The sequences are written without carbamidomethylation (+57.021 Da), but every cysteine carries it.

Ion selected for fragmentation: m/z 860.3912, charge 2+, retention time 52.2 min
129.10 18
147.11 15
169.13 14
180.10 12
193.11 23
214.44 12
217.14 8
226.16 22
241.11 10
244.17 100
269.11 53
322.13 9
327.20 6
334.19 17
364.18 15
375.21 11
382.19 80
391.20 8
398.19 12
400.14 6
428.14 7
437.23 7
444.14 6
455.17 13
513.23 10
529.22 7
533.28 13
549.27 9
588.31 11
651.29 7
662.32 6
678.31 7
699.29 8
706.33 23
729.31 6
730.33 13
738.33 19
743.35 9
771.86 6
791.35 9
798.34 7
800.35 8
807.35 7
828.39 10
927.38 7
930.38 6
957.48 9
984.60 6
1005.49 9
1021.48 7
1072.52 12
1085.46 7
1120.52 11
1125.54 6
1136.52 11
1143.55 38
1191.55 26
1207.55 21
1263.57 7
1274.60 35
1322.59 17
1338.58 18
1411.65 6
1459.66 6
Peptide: LMHMADTIEEGTM[Oxidation]PK
Est. probability: 95%
PTMs: oxidation on M13
Monoisotopic mass: 1718.7678 Da
Matched intensity: 59%
Bonds covered: 12 of 14
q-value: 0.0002
Observed mass: 1718.768 Da
Stretches of unproven order: L1-M2, G11-T12
Fragment assignments: 129.10 [y1-H2O] | 147.11 [y1] | 217.14 [a2] | 226.16 [y2-H2O] | 244.17 [y2] | 327.20 [y3-CH4SO] | 364.18 [b3-H2O] | 382.19 [b3] | 391.20 [y3] | 400.14 [internal MHM] | 455.17 [internal HMAD] | 513.23 [b4] | 549.27 [y5] | 678.31 [y6] | 699.29 [b6] | 706.33 [y13-CH4SO++] | 738.33 [y13++] | 743.35 [y7-CH4SO] | 800.35 [b7] | 807.35 [y7] | 828.39 [precursor-CH4SO++] | 957.48 [y9-CH4SO] | 1021.48 [y9] | 1072.52 [y10-CH4SO] | 1136.52 [y10] | 1143.55 [y11-CH4SO] | 1207.55 [y11] | 1274.60 [y12-CH4SO] | 1338.58 [y12] | 1411.65 [y13-CH4SO]

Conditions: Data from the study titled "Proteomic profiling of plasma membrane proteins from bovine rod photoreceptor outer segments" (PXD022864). Species in the dataset: Bos taurus and Mus musculus. Sample conditions: material: retina serial section; section number: 2. Protein digestion was performed with trypsin. Fragmentation: HCD; instrument: Q Exactive HF.